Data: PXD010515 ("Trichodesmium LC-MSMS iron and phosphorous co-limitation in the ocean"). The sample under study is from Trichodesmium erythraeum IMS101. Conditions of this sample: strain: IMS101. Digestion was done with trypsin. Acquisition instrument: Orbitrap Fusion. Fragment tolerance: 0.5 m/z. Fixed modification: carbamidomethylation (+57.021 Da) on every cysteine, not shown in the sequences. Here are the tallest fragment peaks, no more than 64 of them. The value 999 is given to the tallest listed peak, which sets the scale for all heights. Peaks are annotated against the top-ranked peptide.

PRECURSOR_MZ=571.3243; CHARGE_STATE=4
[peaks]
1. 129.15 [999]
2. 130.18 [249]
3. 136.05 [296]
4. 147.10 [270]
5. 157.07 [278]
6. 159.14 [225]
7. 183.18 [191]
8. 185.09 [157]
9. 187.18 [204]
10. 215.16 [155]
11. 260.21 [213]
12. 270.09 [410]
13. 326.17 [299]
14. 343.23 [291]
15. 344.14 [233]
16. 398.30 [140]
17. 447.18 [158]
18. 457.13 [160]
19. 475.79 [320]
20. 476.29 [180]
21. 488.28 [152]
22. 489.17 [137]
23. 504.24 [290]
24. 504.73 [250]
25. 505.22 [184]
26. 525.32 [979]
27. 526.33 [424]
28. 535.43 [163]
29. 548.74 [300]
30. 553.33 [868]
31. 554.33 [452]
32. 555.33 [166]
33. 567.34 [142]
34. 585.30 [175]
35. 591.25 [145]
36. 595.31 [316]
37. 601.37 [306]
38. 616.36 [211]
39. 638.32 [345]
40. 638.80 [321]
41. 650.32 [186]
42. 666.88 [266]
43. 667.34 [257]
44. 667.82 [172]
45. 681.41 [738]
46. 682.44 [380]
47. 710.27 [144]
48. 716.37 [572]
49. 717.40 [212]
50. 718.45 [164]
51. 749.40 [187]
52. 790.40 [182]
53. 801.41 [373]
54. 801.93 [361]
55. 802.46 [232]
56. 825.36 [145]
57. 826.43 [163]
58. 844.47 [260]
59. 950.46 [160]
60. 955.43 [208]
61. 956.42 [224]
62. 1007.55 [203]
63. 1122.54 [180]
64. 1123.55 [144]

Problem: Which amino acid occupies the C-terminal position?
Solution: K, that is, lysine.

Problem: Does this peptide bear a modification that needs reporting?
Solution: None.

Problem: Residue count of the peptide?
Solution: Its length is 20 residues.

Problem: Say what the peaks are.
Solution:
a1 or y1-H2O	129.15
Y immonium	136.05
y1	147.10
y3^2+	187.18
y2	260.21
b3-NH3	326.17
b3	343.23
b9^2+	475.79
y8^2+	504.24
a5	525.32
b5	553.33
y5	601.37
b12^2+	638.32
y11^2+	666.88
b6	681.41
b6 M+1	682.44
y6	716.37
y6 M+1	717.40
y14^2+	801.41
y7	844.47
b9	950.46
b17^2+	955.43
y8	1007.55
y9	1122.54
y9 M+1	1123.55

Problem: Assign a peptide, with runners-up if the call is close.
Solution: RVSPIKPGDPIDYKDVELLK
Probability correct: 0.99
Next best: none close

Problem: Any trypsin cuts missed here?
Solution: 2, C-terminal to R1 and K14.

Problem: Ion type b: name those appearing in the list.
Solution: b3, b5, b6, b9, b12 and b17.

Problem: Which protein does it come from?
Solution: Small ribosomal subunit protein bS18 (rpsR, Q10Y89), residues 8 to 27.